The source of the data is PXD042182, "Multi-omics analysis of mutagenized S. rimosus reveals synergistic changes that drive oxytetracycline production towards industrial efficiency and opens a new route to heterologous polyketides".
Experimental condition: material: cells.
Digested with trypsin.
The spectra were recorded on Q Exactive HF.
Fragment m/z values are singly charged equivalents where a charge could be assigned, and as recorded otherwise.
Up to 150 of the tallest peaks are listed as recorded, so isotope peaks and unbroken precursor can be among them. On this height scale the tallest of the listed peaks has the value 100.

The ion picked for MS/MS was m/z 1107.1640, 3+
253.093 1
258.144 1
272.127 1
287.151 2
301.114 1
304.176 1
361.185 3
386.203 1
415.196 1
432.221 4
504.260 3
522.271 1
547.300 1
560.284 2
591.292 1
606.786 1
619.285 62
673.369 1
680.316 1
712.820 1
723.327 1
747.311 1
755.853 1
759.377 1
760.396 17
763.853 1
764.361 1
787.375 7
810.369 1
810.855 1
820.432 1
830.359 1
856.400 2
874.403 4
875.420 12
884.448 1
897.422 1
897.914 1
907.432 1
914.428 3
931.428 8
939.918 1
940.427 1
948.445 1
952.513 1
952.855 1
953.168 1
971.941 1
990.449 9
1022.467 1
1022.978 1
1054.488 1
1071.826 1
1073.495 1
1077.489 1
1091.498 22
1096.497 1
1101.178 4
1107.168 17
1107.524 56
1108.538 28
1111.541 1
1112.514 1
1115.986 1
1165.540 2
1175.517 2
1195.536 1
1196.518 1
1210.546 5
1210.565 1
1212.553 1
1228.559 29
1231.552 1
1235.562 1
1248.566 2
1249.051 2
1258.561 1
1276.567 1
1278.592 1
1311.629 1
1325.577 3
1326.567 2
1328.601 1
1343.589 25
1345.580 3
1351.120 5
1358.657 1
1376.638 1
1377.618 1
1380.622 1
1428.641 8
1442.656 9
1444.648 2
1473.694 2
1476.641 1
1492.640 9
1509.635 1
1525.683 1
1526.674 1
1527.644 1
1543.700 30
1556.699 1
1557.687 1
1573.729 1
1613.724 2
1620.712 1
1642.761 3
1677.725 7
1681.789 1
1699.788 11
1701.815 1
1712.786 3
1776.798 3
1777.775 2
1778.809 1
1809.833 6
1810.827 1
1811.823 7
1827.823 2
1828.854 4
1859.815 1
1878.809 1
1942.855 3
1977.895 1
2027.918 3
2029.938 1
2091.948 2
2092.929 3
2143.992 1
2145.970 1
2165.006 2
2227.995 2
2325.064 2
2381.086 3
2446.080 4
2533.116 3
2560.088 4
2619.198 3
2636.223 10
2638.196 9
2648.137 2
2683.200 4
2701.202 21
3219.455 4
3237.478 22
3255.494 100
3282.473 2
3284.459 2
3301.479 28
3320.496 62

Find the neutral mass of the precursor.
Neutral mass = 3 × (m/z − 1.00728) = 3318.470 Da.

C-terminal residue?
Arginine, symbol R.

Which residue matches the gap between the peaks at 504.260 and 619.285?
A residue mass of 115.027, that of aspartate (D), matches the observed gap of 115.025.

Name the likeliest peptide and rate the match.
FRAEDPASGPM[+15.9949]TTDQGVTVDHTDDSLQAGER (confidence 0.99)

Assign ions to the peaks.
* 619.285 = b5
* 1543.700 = y14
* 1228.559 = y11
* 1343.589 = y12
* 1091.498 = y10
* 2701.202 = y26
* 1107.168 = p(3+)
* 760.396 = y7
* 875.420 = y8
* 1699.788 = y16
* 1492.640 = b14
* 1442.656 = y13
* 990.449 = y9
* 1428.641 = b14-CH4SO
* 931.428 = b9
* 1677.725 = b16
* 787.375 = b7
* 1809.833 = y17-H2O
* 1351.120 = y26(2+)
* 1210.546 = y11-H2O
* 874.403 = b8
* 2560.088 = b24
* 432.221 = y4
* 2446.080 = y23
* 2683.200 = y26-H2O
* 1101.178 = p-H2O(3+)
* 1776.798 = b17
* 2533.116 = y24
* 1642.761 = y15
* 361.185 = y3
* 914.428 = y17(2+)
* 504.260 = b4
* 1712.786 = b17-CH4SO
* 1942.855 = y18
* 1325.577 = y12-H2O
* 560.284 = y5
* 1444.648 = b27(2+)
* 1248.566 = a12
* 856.400 = b8-H2O
* 2325.064 = y22-CH4SO
* 2165.006 = b21-CH4SO
* 1613.724 = b16-CH4SO
* 1175.517 = b11
* 1165.540 = b22(2+)
* 2091.948 = b20
* 287.151 = b2-NH3
* 1810.827 = y17-H2O iso1
* 1258.561 = b12-H2O
* 1377.618 = b13
* 1526.674 = y14-NH3
* 1022.978 = y19(2+) iso1
* 304.176 = b2
* 1859.815 = b18-H2O
* 1681.789 = y16-H2O
* 1276.567 = b12
* 1073.495 = y10-H2O
* 673.369 = y6
* 1022.467 = y19(2+)
* 1620.712 = b15
* 1556.699 = b15-CH4SO
* 971.941 = y18(2+)
* 759.377 = a7
* 810.855 = b15(2+)
* 272.127 = y5-NH3(2+)
* 591.292 = a5
* 1525.683 = y14-H2O
* 830.359 = b16-H2O(2+)
* 301.114 = internal DQG
* 386.203 = internal QGVT
* 1380.622 = b26(2+)
* 253.093 = internal DH
* 712.820 = y13-H2O(2+)
* 258.144 = internal GVT
* 415.196 = y4-NH3

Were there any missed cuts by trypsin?
Missed cleavage count: 1; located after R2.

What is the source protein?
Catalase (katE, A0ABY3ZCM1), residues 12 to 42.